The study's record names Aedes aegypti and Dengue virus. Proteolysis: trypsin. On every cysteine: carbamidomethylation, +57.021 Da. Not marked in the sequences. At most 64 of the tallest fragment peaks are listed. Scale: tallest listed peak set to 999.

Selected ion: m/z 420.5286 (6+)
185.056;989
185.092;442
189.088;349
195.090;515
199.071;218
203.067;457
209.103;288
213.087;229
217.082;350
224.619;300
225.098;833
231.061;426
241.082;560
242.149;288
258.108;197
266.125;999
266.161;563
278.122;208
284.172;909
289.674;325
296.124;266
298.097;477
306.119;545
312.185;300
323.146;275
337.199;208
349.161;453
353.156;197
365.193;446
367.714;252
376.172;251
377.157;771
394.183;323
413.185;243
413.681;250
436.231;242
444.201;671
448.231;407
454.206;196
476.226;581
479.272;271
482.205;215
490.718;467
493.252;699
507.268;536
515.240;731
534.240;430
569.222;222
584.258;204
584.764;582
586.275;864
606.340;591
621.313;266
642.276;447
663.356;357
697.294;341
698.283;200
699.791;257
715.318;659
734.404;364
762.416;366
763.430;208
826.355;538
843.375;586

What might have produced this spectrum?
GVLQGHAVQETDDTSHQEAACHK, 99%

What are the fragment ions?
266.125 int. GHA | 284.172 y2 | 586.275 y5 | 515.240 y4 | 444.201 y3 | 715.318 y6 | 843.375 y7 | 584.764 y10²⁺ | 266.161 y2-H2O | 826.355 y7-NH3 | 490.718 y8²⁺ | 349.161 y6-H2O²⁺ | 642.276 y11²⁺ | 365.193 int. GHAV | 534.240 y9²⁺ | 762.416 b8 | 663.356 b7 | 394.183 int. QGHA | 323.146 int. QGH | 699.791 y12²⁺ | 413.681 y7-NH3²⁺ | 413.185 y7-H2O²⁺ | 436.231 int. LQGH | 482.205 y8-NH3²⁺ | 698.283 y6-NH3 | 353.156 int. SHQ | 454.206 int. TSHQ

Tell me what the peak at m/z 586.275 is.
mz=586.275; ion=y5; description=the last 5 residues (AACHK), charge 1+

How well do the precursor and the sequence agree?
The error is -0.9 ppm, given a calculated m/z of 420.5290.